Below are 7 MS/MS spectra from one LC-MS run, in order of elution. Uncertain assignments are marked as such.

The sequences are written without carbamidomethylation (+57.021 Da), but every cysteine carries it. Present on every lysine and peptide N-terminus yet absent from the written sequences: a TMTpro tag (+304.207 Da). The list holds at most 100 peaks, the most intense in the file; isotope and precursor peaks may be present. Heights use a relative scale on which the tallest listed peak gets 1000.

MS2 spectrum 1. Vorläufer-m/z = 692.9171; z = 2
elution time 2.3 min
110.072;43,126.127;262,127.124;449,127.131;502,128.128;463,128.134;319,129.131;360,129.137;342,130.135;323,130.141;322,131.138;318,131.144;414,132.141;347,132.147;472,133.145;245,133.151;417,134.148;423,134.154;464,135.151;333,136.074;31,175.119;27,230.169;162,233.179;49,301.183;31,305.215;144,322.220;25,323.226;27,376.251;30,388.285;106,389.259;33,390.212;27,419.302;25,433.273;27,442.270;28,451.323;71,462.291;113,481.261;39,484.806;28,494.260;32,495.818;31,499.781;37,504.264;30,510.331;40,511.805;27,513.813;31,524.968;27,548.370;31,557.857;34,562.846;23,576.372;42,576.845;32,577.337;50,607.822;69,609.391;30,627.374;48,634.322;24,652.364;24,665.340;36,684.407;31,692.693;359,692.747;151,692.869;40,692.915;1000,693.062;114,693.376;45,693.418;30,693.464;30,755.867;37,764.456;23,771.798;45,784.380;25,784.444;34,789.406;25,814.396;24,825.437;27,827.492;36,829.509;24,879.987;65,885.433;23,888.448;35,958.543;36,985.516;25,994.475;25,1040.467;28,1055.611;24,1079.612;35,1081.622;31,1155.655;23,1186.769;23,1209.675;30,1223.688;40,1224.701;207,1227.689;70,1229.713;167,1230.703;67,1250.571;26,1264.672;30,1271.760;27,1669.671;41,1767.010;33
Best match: ASLTQEK
Posterior probability: 0.85
Other candidates: something else, probability 0.15
Monoisotopic mass: 1383.8219 Da; Precursor error: -1.6 ppm; Organism: Homo sapiens
Annotation:
* 126.13 = tag reporter
* 127.12 = tag reporter
* 127.13 = tag reporter
* 128.13 = tag reporter
* 128.13 = tag reporter
* 129.13 = tag reporter
* 129.14 = tag reporter
* 130.14 = tag reporter
* 130.14 = tag reporter
* 131.14 = tag reporter
* 131.14 = tag reporter
* 132.14 = tag reporter
* 132.15 = tag reporter
* 133.15 = tag reporter
* 133.15 = tag reporter
* 134.15 = tag reporter
* 134.15 = tag reporter
* 135.15 = tag reporter
* 305.22 = whole tag
* 376.25 = b1
* 451.32 = y1
* 548.37 = a3
* 576.37 = b3
* 684.41 = p-NH3++

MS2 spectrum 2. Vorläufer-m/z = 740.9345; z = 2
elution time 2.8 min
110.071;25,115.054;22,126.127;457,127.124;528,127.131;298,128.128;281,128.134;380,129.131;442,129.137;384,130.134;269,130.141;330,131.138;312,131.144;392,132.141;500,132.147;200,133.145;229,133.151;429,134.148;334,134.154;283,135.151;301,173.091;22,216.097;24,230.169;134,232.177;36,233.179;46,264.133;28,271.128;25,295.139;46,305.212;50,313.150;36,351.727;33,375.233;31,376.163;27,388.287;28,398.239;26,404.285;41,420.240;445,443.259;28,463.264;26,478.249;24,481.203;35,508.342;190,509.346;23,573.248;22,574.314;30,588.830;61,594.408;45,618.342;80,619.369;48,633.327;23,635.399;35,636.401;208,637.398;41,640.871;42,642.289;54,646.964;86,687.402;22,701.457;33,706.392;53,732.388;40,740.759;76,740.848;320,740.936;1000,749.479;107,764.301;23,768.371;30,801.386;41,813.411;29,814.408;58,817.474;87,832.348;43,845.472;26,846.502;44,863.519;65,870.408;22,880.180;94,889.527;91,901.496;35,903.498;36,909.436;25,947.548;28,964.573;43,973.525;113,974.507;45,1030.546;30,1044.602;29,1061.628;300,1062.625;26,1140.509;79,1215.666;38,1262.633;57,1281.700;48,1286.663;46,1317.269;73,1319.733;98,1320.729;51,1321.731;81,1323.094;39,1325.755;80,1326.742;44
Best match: DPTNLQGK
Posterior probability: 0.50
Other candidates: DPTNIQGK, probability 0.45
The I/L forms fit the peaks equally well.
Annotation, taking the likeliest candidate:
* 126.13 = tag reporter
* 127.12 = tag reporter
* 127.13 = tag reporter
* 128.13 = tag reporter
* 128.13 = tag reporter
* 129.13 = tag reporter
* 129.14 = tag reporter
* 130.13 = tag reporter
* 130.14 = tag reporter
* 131.14 = tag reporter
* 131.14 = tag reporter
* 132.14 = tag reporter
* 132.15 = tag reporter
* 133.15 = tag reporter
* 133.15 = tag reporter
* 134.15 = tag reporter
* 134.15 = tag reporter
* 135.15 = tag reporter
* 295.14 = PTN-H2O internal
* 305.21 = whole tag
* 313.15 = PTN internal
* 420.24 = b1
* 508.34 = y2
* 509.35 = y2 isotope
* 618.34 = b3
* 619.37 = y3-NH3
* 636.40 = y3
* 732.39 = b4
* 740.94 = p++
* 749.48 = y4
* 817.47 = a5
* 845.47 = b5
* 846.50 = y5-NH3
* 863.52 = y5
* 947.55 = y6-NH3
* 964.57 = y6
* 973.53 = b6
* 1030.55 = b7
* 1044.60 = y7-NH3
* 1061.63 = y7
* 1062.63 = y7 isotope

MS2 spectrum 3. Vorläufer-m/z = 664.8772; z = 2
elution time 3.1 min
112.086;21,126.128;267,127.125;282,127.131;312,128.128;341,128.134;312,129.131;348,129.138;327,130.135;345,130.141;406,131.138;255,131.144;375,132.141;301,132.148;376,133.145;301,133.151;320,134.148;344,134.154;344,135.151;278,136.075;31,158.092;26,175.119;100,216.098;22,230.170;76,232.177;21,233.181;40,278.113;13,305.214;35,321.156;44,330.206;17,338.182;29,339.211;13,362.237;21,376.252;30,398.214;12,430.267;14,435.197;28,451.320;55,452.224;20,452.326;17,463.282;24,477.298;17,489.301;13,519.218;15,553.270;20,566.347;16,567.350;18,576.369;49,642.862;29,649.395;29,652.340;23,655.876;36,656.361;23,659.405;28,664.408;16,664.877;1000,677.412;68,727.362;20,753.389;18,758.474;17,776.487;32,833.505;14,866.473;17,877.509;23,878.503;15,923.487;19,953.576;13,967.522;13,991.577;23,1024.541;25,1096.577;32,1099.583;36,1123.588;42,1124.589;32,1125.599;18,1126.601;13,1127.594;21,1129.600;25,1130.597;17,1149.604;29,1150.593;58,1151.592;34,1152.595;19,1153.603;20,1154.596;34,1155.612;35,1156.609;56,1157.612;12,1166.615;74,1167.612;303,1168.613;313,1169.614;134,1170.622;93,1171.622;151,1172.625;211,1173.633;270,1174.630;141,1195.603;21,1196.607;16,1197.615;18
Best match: GTLTVTNYR
Posterior probability: 0.99
Other candidates: none close
Monoisotopic mass: 1327.7421 Da; Precursor error: -1.7 ppm; Organism: Homo sapiens
Annotation:
* 112.09 = imm(R-NH3)
* 126.13 = tag reporter
* 127.13 = tag reporter
* 127.13 = tag reporter
* 128.13 = tag reporter
* 128.13 = tag reporter
* 129.13 = tag reporter
* 129.14 = tag reporter
* 130.14 = tag reporter
* 130.14 = tag reporter
* 131.14 = tag reporter
* 131.14 = tag reporter
* 132.14 = tag reporter
* 132.15 = tag reporter
* 133.15 = tag reporter
* 133.15 = tag reporter
* 134.15 = tag reporter
* 134.15 = tag reporter
* 135.15 = tag reporter
* 136.08 = imm(Y)
* 158.09 = y1-NH3
* 175.12 = y1
* 305.21 = whole tag
* 321.16 = y2-NH3
* 338.18 = y2
* 362.24 = b1
* 435.20 = y3-NH3
* 452.22 = y3
* 463.28 = b2
* 553.27 = y4
* 576.37 = b3
* 652.34 = y5
* 655.88 = p-H2O++
* 656.36 = p-NH3++
* 659.41 = b4-H2O
* 664.88 = p++
* 677.41 = b4
* 753.39 = y6
* 758.47 = b5-H2O
* 776.49 = b5
* 866.47 = y7
* 967.52 = y8
* 991.58 = b7

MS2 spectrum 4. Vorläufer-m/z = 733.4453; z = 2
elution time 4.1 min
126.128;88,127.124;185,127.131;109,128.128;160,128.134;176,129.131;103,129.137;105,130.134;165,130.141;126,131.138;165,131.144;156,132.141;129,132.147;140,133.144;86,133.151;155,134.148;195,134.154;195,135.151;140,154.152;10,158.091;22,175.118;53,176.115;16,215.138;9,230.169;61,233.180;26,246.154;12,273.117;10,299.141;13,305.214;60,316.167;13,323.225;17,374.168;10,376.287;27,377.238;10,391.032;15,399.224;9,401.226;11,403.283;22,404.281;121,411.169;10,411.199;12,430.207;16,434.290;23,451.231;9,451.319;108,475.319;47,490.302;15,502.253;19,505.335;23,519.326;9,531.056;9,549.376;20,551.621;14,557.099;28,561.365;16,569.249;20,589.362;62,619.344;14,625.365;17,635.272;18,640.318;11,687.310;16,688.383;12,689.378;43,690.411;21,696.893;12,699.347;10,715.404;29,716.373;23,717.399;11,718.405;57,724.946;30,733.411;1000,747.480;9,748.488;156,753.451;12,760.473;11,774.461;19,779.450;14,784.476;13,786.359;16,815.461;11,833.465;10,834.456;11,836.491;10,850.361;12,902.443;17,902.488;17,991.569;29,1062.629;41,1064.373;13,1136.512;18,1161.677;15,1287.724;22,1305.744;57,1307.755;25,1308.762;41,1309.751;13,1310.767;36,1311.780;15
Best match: VANEPSLK
Posterior probability: 0.99
Other candidates: none close
Monoisotopic mass: 1464.8797 Da; Precursor error: -2.5 ppm; Organism: Homo sapiens
Annotation:
* 126.13 = tag reporter
* 127.12 = tag reporter
* 127.13 = tag reporter
* 128.13 = tag reporter
* 128.13 = tag reporter
* 129.13 = tag reporter
* 129.14 = tag reporter
* 130.13 = tag reporter
* 130.14 = tag reporter
* 131.14 = tag reporter
* 131.14 = tag reporter
* 132.14 = tag reporter
* 132.15 = tag reporter
* 133.14 = tag reporter
* 133.15 = tag reporter
* 134.15 = tag reporter
* 134.15 = tag reporter
* 135.15 = tag reporter
* 305.21 = whole tag
* 376.29 = a1
* 404.28 = b1
* 434.29 = y1-NH3
* 451.32 = y1
* 475.32 = b2
* 561.37 = a3
* 589.36 = b3
* 690.41 = a4
* 718.41 = b4
* 748.49 = y4
* 815.46 = b5
* 902.49 = b6
* 991.57 = y6

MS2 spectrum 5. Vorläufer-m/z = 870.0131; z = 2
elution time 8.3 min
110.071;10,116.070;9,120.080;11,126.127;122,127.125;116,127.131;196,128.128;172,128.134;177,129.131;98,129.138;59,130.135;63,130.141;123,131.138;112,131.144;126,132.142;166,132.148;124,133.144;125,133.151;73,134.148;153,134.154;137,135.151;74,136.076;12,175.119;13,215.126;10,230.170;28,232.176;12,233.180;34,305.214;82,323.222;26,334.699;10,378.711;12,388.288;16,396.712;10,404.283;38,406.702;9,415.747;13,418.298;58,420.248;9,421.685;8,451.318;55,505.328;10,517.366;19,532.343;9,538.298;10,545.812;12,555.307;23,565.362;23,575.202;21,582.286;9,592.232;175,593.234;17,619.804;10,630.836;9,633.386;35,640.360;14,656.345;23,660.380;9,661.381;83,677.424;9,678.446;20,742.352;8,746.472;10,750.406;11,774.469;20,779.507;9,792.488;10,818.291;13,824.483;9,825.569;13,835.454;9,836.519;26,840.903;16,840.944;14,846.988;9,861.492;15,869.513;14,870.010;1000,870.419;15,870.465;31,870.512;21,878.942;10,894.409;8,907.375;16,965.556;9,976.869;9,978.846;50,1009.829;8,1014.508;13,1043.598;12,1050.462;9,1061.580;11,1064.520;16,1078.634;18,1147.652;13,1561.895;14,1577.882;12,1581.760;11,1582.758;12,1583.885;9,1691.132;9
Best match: LNEIEGTLNK
Posterior probability: 0.99
Other candidates: none close
Monoisotopic mass: 1738.0122 Da; Precursor error: -0.3 ppm; Organism: Homo sapiens
Annotation:
* 126.13 = tag reporter
* 127.13 = tag reporter
* 127.13 = tag reporter
* 128.13 = tag reporter
* 128.13 = tag reporter
* 129.13 = tag reporter
* 129.14 = tag reporter
* 130.14 = tag reporter
* 130.14 = tag reporter
* 131.14 = tag reporter
* 131.14 = tag reporter
* 132.14 = tag reporter
* 132.15 = tag reporter
* 133.14 = tag reporter
* 133.15 = tag reporter
* 134.15 = tag reporter
* 134.15 = tag reporter
* 135.15 = tag reporter
* 305.21 = whole tag
* 418.30 = b1
* 451.32 = y1
* 532.34 = b2
* 565.36 = y2
* 633.39 = a3
* 661.38 = b3
* 678.45 = y3
* 746.47 = a4
* 774.47 = b4
* 779.51 = y4
* 836.52 = y5
* 861.49 = p-NH3++
* 870.01 = p++
* 870.51 = p++ isotope
* 965.56 = y6
* 1061.58 = b7
* 1078.63 = y7

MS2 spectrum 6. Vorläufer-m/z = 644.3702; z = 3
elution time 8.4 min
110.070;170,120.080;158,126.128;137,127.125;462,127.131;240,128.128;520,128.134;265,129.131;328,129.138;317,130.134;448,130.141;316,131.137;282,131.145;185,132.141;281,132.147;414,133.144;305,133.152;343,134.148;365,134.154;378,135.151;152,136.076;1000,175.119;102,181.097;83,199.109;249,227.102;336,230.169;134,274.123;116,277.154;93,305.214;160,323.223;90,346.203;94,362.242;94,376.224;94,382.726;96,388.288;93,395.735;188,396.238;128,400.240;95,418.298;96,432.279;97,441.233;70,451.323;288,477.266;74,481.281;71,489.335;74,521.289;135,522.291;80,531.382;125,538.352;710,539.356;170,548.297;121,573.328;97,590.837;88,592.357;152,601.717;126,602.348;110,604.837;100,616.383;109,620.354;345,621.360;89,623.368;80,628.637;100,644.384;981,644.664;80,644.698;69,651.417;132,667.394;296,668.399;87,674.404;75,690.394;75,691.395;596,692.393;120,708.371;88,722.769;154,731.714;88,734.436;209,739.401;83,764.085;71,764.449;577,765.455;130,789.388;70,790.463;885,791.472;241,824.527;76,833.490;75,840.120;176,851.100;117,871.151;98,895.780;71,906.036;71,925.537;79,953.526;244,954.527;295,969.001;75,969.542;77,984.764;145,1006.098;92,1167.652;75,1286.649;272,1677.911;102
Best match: DTVAVYLTPESK
Posterior probability: 0.99
Other candidates: none close
Monoisotopic mass: 1930.0908 Da; Precursor error: -1.1 ppm; Organism: Homo sapiens
Annotation:
* 126.13 = tag reporter
* 127.13 = tag reporter
* 127.13 = tag reporter
* 128.13 = tag reporter
* 128.13 = tag reporter
* 129.13 = tag reporter
* 129.14 = tag reporter
* 130.13 = tag reporter
* 130.14 = tag reporter
* 131.14 = tag reporter
* 131.15 = tag reporter
* 132.14 = tag reporter
* 132.15 = tag reporter
* 133.14 = tag reporter
* 133.15 = tag reporter
* 134.15 = tag reporter
* 134.15 = tag reporter
* 135.15 = tag reporter
* 136.08 = imm(Y)
* 181.10 = TP-H2O internal
* 199.11 = TP internal
* 227.10 = PE internal
* 277.15 = YL internal
* 305.21 = whole tag
* 376.22 = VYL internal
* 382.73 = y4++
* 441.23 = LTPE internal
* 451.32 = y1
* 481.28 = y6-NH3++
* 521.29 = b2
* 522.29 = b2 isotope
* 538.35 = y2
* 539.36 = y2 isotope
* 592.36 = a3
* 602.35 = b3-H2O
* 620.35 = b3
* 621.36 = b3 isotope
* 667.39 = y3
* 668.40 = y3 isotope
* 691.40 = b4
* 692.39 = b4 isotope
* 764.45 = y4
* 765.46 = y4 isotope
* 790.46 = b5
* 791.47 = b5 isotope
* 925.54 = a6
* 953.53 = b6
* 954.53 = b6 isotope
* 1167.65 = b8

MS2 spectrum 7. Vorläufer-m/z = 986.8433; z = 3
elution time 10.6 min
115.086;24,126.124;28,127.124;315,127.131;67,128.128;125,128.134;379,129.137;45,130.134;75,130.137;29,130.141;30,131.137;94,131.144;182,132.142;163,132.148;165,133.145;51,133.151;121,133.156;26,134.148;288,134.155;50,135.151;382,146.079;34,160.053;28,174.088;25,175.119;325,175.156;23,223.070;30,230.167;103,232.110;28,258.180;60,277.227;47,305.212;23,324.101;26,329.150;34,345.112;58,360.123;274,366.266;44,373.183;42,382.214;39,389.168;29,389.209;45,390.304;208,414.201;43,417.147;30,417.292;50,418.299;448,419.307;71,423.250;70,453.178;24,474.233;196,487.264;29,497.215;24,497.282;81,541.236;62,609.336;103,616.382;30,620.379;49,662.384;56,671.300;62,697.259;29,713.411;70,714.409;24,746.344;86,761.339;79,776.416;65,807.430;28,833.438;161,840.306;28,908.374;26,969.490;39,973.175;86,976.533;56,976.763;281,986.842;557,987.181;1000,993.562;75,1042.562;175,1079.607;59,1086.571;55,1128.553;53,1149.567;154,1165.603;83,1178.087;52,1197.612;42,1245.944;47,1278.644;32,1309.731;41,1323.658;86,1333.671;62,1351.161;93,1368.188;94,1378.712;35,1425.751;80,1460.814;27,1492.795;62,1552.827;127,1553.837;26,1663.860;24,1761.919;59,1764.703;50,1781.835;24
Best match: IPM(+15.99)DIMEQQPFLSDSKPSDR
Posterior probability: 0.90
Other candidates: none close
Monoisotopic mass: 2957.5124 Da; Precursor error: -1.5 ppm; Organism: Homo sapiens
Annotation:
* 126.12 = tag reporter
* 127.12 = tag reporter
* 127.13 = tag reporter
* 128.13 = tag reporter
* 128.13 = tag reporter
* 129.14 = tag reporter
* 130.13 = tag reporter
* 130.14 = tag reporter
* 130.14 = tag reporter
* 131.14 = tag reporter
* 131.14 = tag reporter
* 132.14 = tag reporter
* 132.15 = tag reporter
* 133.15 = tag reporter
* 133.15 = tag reporter
* 133.16 = tag reporter
* 134.15 = tag reporter
* 134.16 = tag reporter
* 135.15 = tag reporter
* 175.12 = y1
* 305.21 = whole tag
* 360.12 = PM(+15.99)D internal
* 390.30 = a1
* 418.30 = b1
* 474.23 = y4
* 497.28 = y6++
* 662.38 = b3
* 713.41 = b4-CH4SO
* 714.41 = b4-CH4SO isotope
* 969.49 = y14++
* 976.53 = y6-NH3
* 986.84 = p+++
* 987.18 = p+++ isotope
* 993.56 = y6
* 1278.64 = b8
* 1552.83 = y11
* 1553.84 = y11 isotope
* 1663.86 = y12-NH3

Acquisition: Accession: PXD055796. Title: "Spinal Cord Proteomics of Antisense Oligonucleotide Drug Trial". The biological source of the sample is Homo sapiens. Sample conditions: run type: fraction series; material: spinal cord tissue; extract: high-pH reversed-phase peptide fraction; fraction: 86. For digestion, trypsin was used. Fragmentation by HCD; spectra measured on Orbitrap Astral.